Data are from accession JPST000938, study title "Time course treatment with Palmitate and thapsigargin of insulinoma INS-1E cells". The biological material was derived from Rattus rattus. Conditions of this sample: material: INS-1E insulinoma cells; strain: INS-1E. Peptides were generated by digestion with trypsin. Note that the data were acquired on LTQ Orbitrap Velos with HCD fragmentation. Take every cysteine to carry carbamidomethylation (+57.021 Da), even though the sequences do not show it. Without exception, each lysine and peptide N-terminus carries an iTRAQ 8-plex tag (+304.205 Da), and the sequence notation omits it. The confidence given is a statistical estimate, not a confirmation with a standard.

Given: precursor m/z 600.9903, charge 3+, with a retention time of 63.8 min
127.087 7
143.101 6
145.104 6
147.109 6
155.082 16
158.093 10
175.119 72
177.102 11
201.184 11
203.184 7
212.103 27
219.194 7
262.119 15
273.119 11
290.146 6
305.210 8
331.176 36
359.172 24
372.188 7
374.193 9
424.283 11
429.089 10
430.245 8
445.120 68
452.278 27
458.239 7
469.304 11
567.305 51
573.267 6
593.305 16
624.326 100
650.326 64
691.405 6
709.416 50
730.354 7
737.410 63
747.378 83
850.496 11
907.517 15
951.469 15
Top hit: FDGLLGFPGGFVDR (0.99)
Mods: only the fixed ones
Bonds covered: 11 of 13
Precursor neutral mass: 1799.949 Da
Order not fixed by the main ion series: G10-V12
Ion assignments:
| m/z | ion |
|---|---|
| 175.119 | y1 |
| 290.146 | y2 |
| 593.305 | y5 |
| 650.326 | y6 |
| 747.378 | y7 |
| 374.193 | y7²⁺ |
| 951.469 | y9 |
| 452.278 | b1 |
| 567.305 | b2 |
| 624.326 | b3 |
| 737.410 | b4 |
| 850.496 | b5 |
| 907.517 | b6 |
| 158.093 | y1-NH3 |
| 273.119 | y2-NH3 |
| 372.188 | y3-NH3 |
| 730.354 | y7-NH3 |
| 424.283 | a1 |
| 709.416 | a4 |
| 127.087 | internal-PG-CO |
| 155.082 | internal-PG |
| 212.103 | internal-PGG |
| 262.119 | internal-GGF |
| 359.172 | internal-GFPG |
| 458.239 | internal-PGGFV |
| 573.267 | internal-PGGFVD |
| 305.210 | intact tag |